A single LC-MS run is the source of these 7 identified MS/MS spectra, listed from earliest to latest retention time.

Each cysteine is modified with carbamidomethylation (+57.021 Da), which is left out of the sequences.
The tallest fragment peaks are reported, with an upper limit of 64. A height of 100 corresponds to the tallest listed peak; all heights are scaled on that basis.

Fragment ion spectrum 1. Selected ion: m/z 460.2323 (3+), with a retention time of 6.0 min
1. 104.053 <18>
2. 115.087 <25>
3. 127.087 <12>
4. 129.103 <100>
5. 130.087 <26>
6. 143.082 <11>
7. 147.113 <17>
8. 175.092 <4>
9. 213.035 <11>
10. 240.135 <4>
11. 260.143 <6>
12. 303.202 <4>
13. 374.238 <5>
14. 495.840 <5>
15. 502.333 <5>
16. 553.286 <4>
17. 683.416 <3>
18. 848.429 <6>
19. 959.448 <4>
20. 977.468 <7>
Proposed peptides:
1. AAMKEGCEKAGVK - 99%
Modified residues: only the fixed ones | Formula: C56H99N17O19S2 | Precursor mass error: +0.4 ppm | Explained intensity: 85% | Protein: Elongation factor G (fusA, N0B7G1) | Residues: 592-604 | Order taken from the database: G6-E8, G11-V12
Peak annotations:
1. 104.053 <18> (imm M)
2. 115.087 <25> (a2)
3. 127.087 <12> (none)
4. 129.103 <100> (y1-H2O)
5. 130.087 <26> (y1-NH3)
6. 143.082 <11> (b2)
7. 147.113 <17> (y1)
8. 175.092 <4> (none)
9. 213.035 <11> (none)
10. 240.135 <4> (none)
11. 260.143 <6> (int(MK))
12. 303.202 <4> (y3)
13. 374.238 <5> (y4)
14. 495.840 <5> (none)
15. 502.333 <5> (y5)
16. 553.286 <4> (y10++)
17. 683.416 <3> (none)
18. 848.429 <6> (y8)
19. 959.448 <4> (none)
20. 977.468 <7> (y9)

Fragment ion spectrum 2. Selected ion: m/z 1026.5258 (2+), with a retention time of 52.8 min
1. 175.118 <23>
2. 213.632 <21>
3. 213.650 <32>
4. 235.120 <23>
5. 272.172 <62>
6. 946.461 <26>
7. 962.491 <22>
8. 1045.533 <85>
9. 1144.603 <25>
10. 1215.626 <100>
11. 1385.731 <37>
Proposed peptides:
1. YIDFGAGIAVVNTGHQHPR - 90%
Modified residues: none | Formula: C92H138N28O26 | Precursor mass error: +1.6 ppm | Explained intensity: 84% | Order taken from the database: Y1-A6, G7-I8, N12-H17
Peak annotations:
1. 175.118 <23> (y1)
2. 213.632 <21> (none)
3. 213.650 <32> (none)
4. 235.120 <23> (int(HP))
5. 272.172 <62> (y2)
6. 946.461 <26> (y8)
7. 962.491 <22> (none)
8. 1045.533 <85> (y9)
9. 1144.603 <25> (y10)
10. 1215.626 <100> (y11)
11. 1385.731 <37> (y13)

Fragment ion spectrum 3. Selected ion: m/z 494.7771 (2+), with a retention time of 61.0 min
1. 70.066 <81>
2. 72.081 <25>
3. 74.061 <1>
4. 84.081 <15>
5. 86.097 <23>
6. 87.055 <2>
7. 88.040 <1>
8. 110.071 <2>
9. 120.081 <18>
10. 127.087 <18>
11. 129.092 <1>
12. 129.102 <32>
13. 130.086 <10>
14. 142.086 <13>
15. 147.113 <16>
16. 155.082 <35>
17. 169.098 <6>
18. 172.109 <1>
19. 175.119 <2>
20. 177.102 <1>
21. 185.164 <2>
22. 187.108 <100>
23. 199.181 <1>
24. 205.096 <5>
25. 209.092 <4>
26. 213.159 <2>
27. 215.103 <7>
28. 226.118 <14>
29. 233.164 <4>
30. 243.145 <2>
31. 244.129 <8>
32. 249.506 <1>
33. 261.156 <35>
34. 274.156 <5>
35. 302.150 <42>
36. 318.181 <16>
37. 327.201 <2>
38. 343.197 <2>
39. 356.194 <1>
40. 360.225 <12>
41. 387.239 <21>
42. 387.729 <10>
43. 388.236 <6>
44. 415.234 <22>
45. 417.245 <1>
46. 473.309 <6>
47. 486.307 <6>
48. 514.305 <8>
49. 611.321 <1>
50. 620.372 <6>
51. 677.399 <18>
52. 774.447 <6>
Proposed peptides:
1. DVPGFLVNK - 99%
Modified residues: none | Formula: C46H73N11O13 | Precursor mass error: +0.7 ppm | Explained intensity: 87% | Protein: enoyl-CoA hydratase (SAMN04488557_4121, A0A1I7NWQ2) | Residues: 495-503 | Order taken from the database: D1-V2
Peak annotations:
1. 70.066 <81> (imm P)
2. 72.081 <25> (imm V)
3. 74.061 <1> (none)
4. 84.081 <15> (imm K-NH3)
5. 86.097 <23> (imm L/I)
6. 87.055 <2> (imm N)
7. 88.040 <1> (a1)
8. 110.071 <2> (none)
9. 120.081 <18> (imm F)
10. 127.087 <18> (int(PG-CO))
11. 129.092 <1> (none)
12. 129.102 <32> (y1-H2O)
13. 130.086 <10> (y1-NH3)
14. 142.086 <13> (none)
15. 147.113 <16> (y1)
16. 155.082 <35> (int(PG))
17. 169.098 <6> (none)
18. 172.109 <1> (none)
19. 175.119 <2> (none)
20. 177.102 <1> (int(GF-CO))
21. 185.164 <2> (int(LV-CO))
22. 187.108 <100> (a2)
23. 199.181 <1> (none)
24. 205.096 <5> (int(GF))
25. 209.092 <4> (none)
26. 213.159 <2> (int(LV))
27. 215.103 <7> (b2)
28. 226.118 <14> (none)
29. 233.164 <4> (none)
30. 243.145 <2> (y2-H2O)
31. 244.129 <8> (y2-NH3)
32. 249.506 <1> (none)
33. 261.156 <35> (y2)
34. 274.156 <5> (none)
35. 302.150 <42> (int(PGF))
36. 318.181 <16> (int(GFL))
37. 327.201 <2> (int(LVN))
38. 343.197 <2> (y3-NH3)
39. 356.194 <1> (none)
40. 360.225 <12> (y3)
41. 387.239 <21> (none)
42. 387.729 <10> (y7++)
43. 388.236 <6> (none)
44. 415.234 <22> (int(PGFL))
45. 417.245 <1> (none)
46. 473.309 <6> (y4)
47. 486.307 <6> (none)
48. 514.305 <8> (int(PGFLV))
49. 611.321 <1> (b6-H2O)
50. 620.372 <6> (y5)
51. 677.399 <18> (y6)
52. 774.447 <6> (y7)

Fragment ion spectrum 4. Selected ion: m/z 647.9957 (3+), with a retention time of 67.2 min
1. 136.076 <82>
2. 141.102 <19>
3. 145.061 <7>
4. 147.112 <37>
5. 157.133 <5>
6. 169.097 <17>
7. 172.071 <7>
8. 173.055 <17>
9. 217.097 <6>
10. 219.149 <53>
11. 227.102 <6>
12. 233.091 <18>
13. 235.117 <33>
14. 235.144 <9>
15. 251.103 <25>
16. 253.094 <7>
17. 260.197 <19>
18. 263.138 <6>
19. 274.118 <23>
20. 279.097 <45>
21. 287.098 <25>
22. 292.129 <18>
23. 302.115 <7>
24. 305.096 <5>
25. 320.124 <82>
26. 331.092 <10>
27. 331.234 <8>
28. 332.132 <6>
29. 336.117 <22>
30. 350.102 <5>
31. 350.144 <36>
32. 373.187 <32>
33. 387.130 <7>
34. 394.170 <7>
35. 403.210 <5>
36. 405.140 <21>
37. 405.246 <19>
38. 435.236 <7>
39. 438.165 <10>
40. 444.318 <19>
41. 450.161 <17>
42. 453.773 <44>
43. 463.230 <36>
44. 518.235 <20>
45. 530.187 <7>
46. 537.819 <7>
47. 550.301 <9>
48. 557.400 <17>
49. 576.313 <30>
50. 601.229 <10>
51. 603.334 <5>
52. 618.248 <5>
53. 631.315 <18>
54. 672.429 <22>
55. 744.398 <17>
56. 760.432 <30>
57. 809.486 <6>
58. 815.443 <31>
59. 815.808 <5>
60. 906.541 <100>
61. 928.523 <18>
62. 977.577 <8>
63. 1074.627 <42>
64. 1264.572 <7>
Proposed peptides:
1. GDFVYDGNPAPHDILAIK - 99%
Modified residues: none | Formula: C89H132N22O27 | Precursor mass error: +1.1 ppm | Explained intensity: 72% | Order taken from the database: G1-D2, V4-N8
Peak annotations:
1. 136.076 <82> (imm Y)
2. 141.102 <19> (int(PA-CO))
3. 145.061 <7> (a2)
4. 147.112 <37> (y1)
5. 157.133 <5> (none)
6. 169.097 <17> (int(PA))
7. 172.071 <7> (int(GN))
8. 173.055 <17> (b2)
9. 217.097 <6> (none)
10. 219.149 <53> (none)
11. 227.102 <6> (none)
12. 233.091 <18> (none)
13. 235.117 <33> (int(PH))
14. 235.144 <9> (int(VY-CO))
15. 251.103 <25> (int(YD-CO))
16. 253.094 <7> (int(HD))
17. 260.197 <19> (y2)
18. 263.138 <6> (int(VY))
19. 274.118 <23> (none)
20. 279.097 <45> (int(YD))
21. 287.098 <25> (int(DGN))
22. 292.129 <18> (a3)
23. 302.115 <7> (b3-H2O)
24. 305.096 <5> (none)
25. 320.124 <82> (b3)
26. 331.092 <10> (none)
27. 331.234 <8> (y3)
28. 332.132 <6> (none)
29. 336.117 <22> (int(YDG))
30. 350.102 <5> (none)
31. 350.144 <36> (int(PHD))
32. 373.187 <32> (none)
33. 387.130 <7> (none)
34. 394.170 <7> (none)
35. 403.210 <5> (int(PAPH))
36. 405.140 <21> (none)
37. 405.246 <19> (y7++)
38. 435.236 <7> (none)
39. 438.165 <10> (none)
40. 444.318 <19> (y4)
41. 450.161 <17> (int(YDGN))
42. 453.773 <44> (y8++)
43. 463.230 <36> (int(PHDI))
44. 518.235 <20> (int(PAPHD))
45. 530.187 <7> (none)
46. 537.819 <7> (y10++)
47. 550.301 <9> (none)
48. 557.400 <17> (y5)
49. 576.313 <30> (int(PHDIL))
50. 601.229 <10> (none)
51. 603.334 <5> (none)
52. 618.248 <5> (none)
53. 631.315 <18> (int(PAPHDI))
54. 672.429 <22> (y6)
55. 744.398 <17> (none)
56. 760.432 <30> (none)
57. 809.486 <6> (y7)
58. 815.443 <31> (none)
59. 815.808 <5> (none)
60. 906.541 <100> (y8)
61. 928.523 <18> (none)
62. 977.577 <8> (y9)
63. 1074.627 <42> (y10)
64. 1264.572 <7> (none)

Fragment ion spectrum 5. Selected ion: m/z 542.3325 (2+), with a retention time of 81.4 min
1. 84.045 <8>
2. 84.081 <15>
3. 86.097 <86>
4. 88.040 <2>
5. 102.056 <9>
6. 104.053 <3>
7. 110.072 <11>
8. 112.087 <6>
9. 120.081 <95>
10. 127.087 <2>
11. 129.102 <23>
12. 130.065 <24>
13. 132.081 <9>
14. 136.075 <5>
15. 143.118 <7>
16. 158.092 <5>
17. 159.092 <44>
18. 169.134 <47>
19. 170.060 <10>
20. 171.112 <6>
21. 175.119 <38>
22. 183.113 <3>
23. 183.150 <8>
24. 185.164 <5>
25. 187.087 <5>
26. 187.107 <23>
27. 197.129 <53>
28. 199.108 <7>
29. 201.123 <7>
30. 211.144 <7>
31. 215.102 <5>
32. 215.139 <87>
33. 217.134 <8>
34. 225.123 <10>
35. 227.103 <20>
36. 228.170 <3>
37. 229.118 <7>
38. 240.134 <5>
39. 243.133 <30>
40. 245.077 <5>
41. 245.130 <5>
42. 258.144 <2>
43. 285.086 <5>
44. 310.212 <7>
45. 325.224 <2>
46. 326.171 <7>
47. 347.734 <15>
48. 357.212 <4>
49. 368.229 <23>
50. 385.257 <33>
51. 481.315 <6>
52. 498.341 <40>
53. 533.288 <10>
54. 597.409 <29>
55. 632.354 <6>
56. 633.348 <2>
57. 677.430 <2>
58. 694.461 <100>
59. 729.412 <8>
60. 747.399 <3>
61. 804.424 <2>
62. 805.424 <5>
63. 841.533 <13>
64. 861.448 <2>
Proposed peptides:
1. ELFPVLPLR - 99%
Modified residues: none | Formula: C53H86N12O12 | Precursor mass error: +1.5 ppm | Explained intensity: 71% | Order taken from the database: E1-L2, P7-L8
Peak annotations:
1. 84.045 <8> (imm E-H2O)
2. 84.081 <15> (none)
3. 86.097 <86> (imm L/I)
4. 88.040 <2> (none)
5. 102.056 <9> (a1)
6. 104.053 <3> (none)
7. 110.072 <11> (none)
8. 112.087 <6> (imm R-NH3)
9. 120.081 <95> (imm F)
10. 127.087 <2> (none)
11. 129.102 <23> (none)
12. 130.065 <24> (none)
13. 132.081 <9> (none)
14. 136.075 <5> (none)
15. 143.118 <7> (none)
16. 158.092 <5> (y1-NH3)
17. 159.092 <44> (none)
18. 169.134 <47> (int(PV-CO))
19. 170.060 <10> (none)
20. 171.112 <6> (none)
21. 175.119 <38> (y1)
22. 183.113 <3> (none)
23. 183.150 <8> (int(LP-CO))
24. 185.164 <5> (none)
25. 187.087 <5> (none)
26. 187.107 <23> (none)
27. 197.129 <53> (int(PV))
28. 199.108 <7> (none)
29. 201.123 <7> (none)
30. 211.144 <7> (int(LP))
31. 215.102 <5> (none)
32. 215.139 <87> (a2)
33. 217.134 <8> (int(FP-CO))
34. 225.123 <10> (b2-H2O)
35. 227.103 <20> (none)
36. 228.170 <3> (none)
37. 229.118 <7> (none)
38. 240.134 <5> (none)
39. 243.133 <30> (b2)
40. 245.077 <5> (none)
41. 245.130 <5> (int(FP))
42. 258.144 <2> (none)
43. 285.086 <5> (none)
44. 310.212 <7> (int(PVL))
45. 325.224 <2> (none)
46. 326.171 <7> (none)
47. 347.734 <15> (y6++)
48. 357.212 <4> (none)
49. 368.229 <23> (y3-NH3)
50. 385.257 <33> (y3)
51. 481.315 <6> (y4-NH3)
52. 498.341 <40> (y4)
53. 533.288 <10> (none)
54. 597.409 <29> (y5)
55. 632.354 <6> (none)
56. 633.348 <2> (none)
57. 677.430 <2> (y6-NH3)
58. 694.461 <100> (y6)
59. 729.412 <8> (none)
60. 747.399 <3> (none)
61. 804.424 <2> (none)
62. 805.424 <5> (none)
63. 841.533 <13> (y7)
64. 861.448 <2> (none)

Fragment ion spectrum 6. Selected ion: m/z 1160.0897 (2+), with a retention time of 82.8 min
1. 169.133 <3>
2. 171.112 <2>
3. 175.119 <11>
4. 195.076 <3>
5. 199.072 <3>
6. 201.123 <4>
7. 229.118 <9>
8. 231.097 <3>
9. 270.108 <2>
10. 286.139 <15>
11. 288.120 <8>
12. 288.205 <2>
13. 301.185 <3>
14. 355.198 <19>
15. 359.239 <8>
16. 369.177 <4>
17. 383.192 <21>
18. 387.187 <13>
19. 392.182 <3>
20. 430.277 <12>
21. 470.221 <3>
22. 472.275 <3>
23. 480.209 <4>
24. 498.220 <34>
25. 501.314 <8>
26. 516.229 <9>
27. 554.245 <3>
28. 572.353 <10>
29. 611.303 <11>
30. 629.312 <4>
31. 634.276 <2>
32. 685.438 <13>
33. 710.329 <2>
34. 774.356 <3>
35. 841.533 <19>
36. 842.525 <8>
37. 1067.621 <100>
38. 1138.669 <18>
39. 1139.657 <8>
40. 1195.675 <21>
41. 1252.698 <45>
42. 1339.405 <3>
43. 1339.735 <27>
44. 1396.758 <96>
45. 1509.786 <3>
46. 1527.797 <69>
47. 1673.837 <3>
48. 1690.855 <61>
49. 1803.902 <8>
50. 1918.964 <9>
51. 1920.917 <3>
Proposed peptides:
1. ETGIDIYMGSGGAPEGVLAAAALR - 99%
Modified residues: none | Formula: C100H163N27O34S | Precursor mass error: +3.1 ppm | Explained intensity: 89% | Order taken from the database: E1-T2, P14-E15, G16-V17
Peak annotations:
1. 169.133 <3> (none)
2. 171.112 <2> (int(GI))
3. 175.119 <11> (y1)
4. 195.076 <3> (none)
5. 199.072 <3> (none)
6. 201.123 <4> (int(ID-CO))
7. 229.118 <9> (int(ID))
8. 231.097 <3> (b2)
9. 270.108 <2> (b3-H2O)
10. 286.139 <15> (int(GID))
11. 288.120 <8> (b3)
12. 288.205 <2> (y2)
13. 301.185 <3> (none)
14. 355.198 <19> (none)
15. 359.239 <8> (y3)
16. 369.177 <4> (none)
17. 383.192 <21> (b4-H2O)
18. 387.187 <13> (int(TGID))
19. 392.182 <3> (int(DIY))
20. 430.277 <12> (y4)
21. 470.221 <3> (none)
22. 472.275 <3> (none)
23. 480.209 <4> (none)
24. 498.220 <34> (b5-H2O)
25. 501.314 <8> (y5)
26. 516.229 <9> (b5)
27. 554.245 <3> (none)
28. 572.353 <10> (y6)
29. 611.303 <11> (b6-H2O)
30. 629.312 <4> (b6)
31. 634.276 <2> (none)
32. 685.438 <13> (y7)
33. 710.329 <2> (none)
34. 774.356 <3> (b7-H2O)
35. 841.533 <19> (y9)
36. 842.525 <8> (none)
37. 1067.621 <100> (y11)
38. 1138.669 <18> (y12)
39. 1139.657 <8> (none)
40. 1195.675 <21> (y13)
41. 1252.698 <45> (y14)
42. 1339.405 <3> (none)
43. 1339.735 <27> (y15)
44. 1396.758 <96> (y16)
45. 1509.786 <3> (y17-H2O)
46. 1527.797 <69> (y17)
47. 1673.837 <3> (y18-NH3)
48. 1690.855 <61> (y18)
49. 1803.902 <8> (none)
50. 1918.964 <9> (y20)
51. 1920.917 <3> (none)

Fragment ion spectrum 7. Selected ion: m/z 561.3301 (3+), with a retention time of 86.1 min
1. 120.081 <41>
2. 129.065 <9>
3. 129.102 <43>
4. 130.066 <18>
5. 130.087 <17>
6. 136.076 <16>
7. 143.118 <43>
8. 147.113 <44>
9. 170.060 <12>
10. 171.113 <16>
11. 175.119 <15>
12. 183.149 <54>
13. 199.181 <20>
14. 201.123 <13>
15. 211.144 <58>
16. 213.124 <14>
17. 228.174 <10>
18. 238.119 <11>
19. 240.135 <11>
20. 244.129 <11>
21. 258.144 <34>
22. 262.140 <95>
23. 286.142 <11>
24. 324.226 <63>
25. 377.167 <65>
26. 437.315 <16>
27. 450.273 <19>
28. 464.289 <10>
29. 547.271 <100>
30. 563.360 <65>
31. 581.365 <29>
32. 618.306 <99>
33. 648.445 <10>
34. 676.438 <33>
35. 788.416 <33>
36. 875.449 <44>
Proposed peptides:
1. VGTPILILSGLAGIDDK - 99%
Modified residues: none | Formula: C76H132N18O24 | Precursor mass error: +1.4 ppm | Explained intensity: 85% | Protein: Cell cycle response regulator CtrA (SAMN04488557_0803, A0A1I7MYV6) | Residues: 71-87 | Order taken from the database: V1-T3, P4-L6, G10-L11, G13-I14
Peak annotations:
1. 120.081 <41> (none)
2. 129.065 <9> (int(AG))
3. 129.102 <43> (a2)
4. 130.066 <18> (none)
5. 130.087 <17> (y1-NH3)
6. 136.076 <16> (none)
7. 143.118 <43> (int(GL-CO))
8. 147.113 <44> (y1)
9. 170.060 <12> (none)
10. 171.113 <16> (int(GL))
11. 175.119 <15> (none)
12. 183.149 <54> (int(PI-CO))
13. 199.181 <20> (none)
14. 201.123 <13> (int(LS))
15. 211.144 <58> (int(PI))
16. 213.124 <14> (none)
17. 228.174 <10> (none)
18. 238.119 <11> (none)
19. 240.135 <11> (b3-H2O)
20. 244.129 <11> (y2-H2O)
21. 258.144 <34> (b3)
22. 262.140 <95> (y2)
23. 286.142 <11> (int(GID))
24. 324.226 <63> (int(PIL))
25. 377.167 <65> (y3)
26. 437.315 <16> (int(PILI))
27. 450.273 <19> (b5-H2O)
28. 464.289 <10> (none)
29. 547.271 <100> (y5)
30. 563.360 <65> (b6-H2O)
31. 581.365 <29> (b6)
32. 618.306 <99> (y6)
33. 648.445 <10> (none)
34. 676.438 <33> (b7-H2O)
35. 788.416 <33> (y8)
36. 875.449 <44> (y9)

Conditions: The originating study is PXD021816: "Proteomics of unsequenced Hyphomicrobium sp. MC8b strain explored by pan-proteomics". Origin (species): Hyphomicrobium sp. MC8b. The sample: strain: MC8b; material: cells; medium: mineral minimal medium; time: exponential phase; genome: PRJEB40967. Protease for the digest: trypsin. Measurements were performed with Q Exactive HF as the instrument.